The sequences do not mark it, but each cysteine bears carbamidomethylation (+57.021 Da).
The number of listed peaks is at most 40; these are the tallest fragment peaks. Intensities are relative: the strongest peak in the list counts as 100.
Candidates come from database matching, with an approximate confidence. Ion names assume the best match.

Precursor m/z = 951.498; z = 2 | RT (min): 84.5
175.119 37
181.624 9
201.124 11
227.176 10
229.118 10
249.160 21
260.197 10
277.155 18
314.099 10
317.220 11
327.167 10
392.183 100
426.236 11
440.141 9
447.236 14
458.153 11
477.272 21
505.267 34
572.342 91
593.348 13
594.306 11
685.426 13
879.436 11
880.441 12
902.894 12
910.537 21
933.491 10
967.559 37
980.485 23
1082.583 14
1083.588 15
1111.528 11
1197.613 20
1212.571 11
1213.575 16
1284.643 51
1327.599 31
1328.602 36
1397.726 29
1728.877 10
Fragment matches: [(317.220, "y3+"), (572.342, "y6+"), (685.426, "y7+"), (910.537, "y9+"), (967.559, "y10+"), (1082.583, "y11+"), (1197.613, "y12+"), (1284.643, "y13+"), (1397.726, "y14+"), (277.155, "b2+"), (392.183, "b3+"), (505.267, "b4+"), (249.160, "a2+"), (477.272, "a4+"), (201.124, "internal-LS"), (227.176, "internal-IL"), (229.118, "internal-DI"), (327.167, "internal-PSAA"), (426.236, "internal-QLPS"), (1083.588, "y11+ isotope")]
Top candidate: IYDILSDDGPQLPSAAVK
Match confidence: 0.99
Molecular formula: C85H136N20O29 | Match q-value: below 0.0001 | Observed mass: 1900.981 Da

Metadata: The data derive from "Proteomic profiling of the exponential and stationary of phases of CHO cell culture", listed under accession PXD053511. Derived from Cricetulus griseus. The sample: strain: CHO-K1GS (non-antibody producing); material: cell pellet; medium: CD FortiCHO with 4 mM L-glutamine; treatment: cycloheximide before harvest; dose: 100 µg/ml for 5 min; time: 96 h (exponential phase). enzyme=trypsin. Which instrument and fragmentation? Orbitrap Eclipse and HCD.